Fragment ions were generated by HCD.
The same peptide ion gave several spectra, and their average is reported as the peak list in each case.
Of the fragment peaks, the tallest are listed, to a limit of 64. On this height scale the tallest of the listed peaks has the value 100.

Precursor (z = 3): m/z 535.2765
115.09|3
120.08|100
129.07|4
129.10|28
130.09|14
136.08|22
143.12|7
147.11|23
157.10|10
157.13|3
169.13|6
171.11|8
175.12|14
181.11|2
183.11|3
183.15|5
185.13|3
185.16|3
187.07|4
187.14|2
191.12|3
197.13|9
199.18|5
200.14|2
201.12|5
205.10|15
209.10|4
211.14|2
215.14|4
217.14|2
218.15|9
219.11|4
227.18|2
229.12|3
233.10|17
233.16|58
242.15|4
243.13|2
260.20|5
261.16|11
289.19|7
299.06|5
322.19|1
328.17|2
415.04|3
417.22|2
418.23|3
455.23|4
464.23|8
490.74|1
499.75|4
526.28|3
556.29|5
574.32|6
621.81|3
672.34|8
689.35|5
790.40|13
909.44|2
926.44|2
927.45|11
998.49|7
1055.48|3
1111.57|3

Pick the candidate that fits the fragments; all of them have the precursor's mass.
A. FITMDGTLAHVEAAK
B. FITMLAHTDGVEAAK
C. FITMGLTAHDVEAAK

Option: B; peptide: FITMLAHTDGVEAAK. b and y ions with a match: 9 for A, 16 for B and 9 for C.

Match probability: 0.99
Labelled peaks:
120.08	F immonium
233.16	a2
129.10	y1-18
147.11	y1
233.10	int. TM
205.10	int. TM-28
130.09	y1-17
790.40	y8
927.45	y9
261.16	b2
157.10	int. GV
218.15	y2
197.13	int. IT-18
464.23	y9^2+
672.34	y13^2+
998.49	y10
289.19	y3
574.32	y6
556.29	y11^2+
201.12	y2-17
689.35	y7
455.23	y9-18^2+
209.10	int. AH
499.75	y10^2+
215.14	int. IT
621.81	y12^2+
229.12	int. VE
1111.57	y11
157.13	int. LA-28
418.23	y4
185.13	int. LA
187.14	int. IT-28
909.44	y9-18
181.11	int. AH-28
417.22	int. TMLA
200.14	y2-18
322.19	int. LAH
490.74	y10-18^2+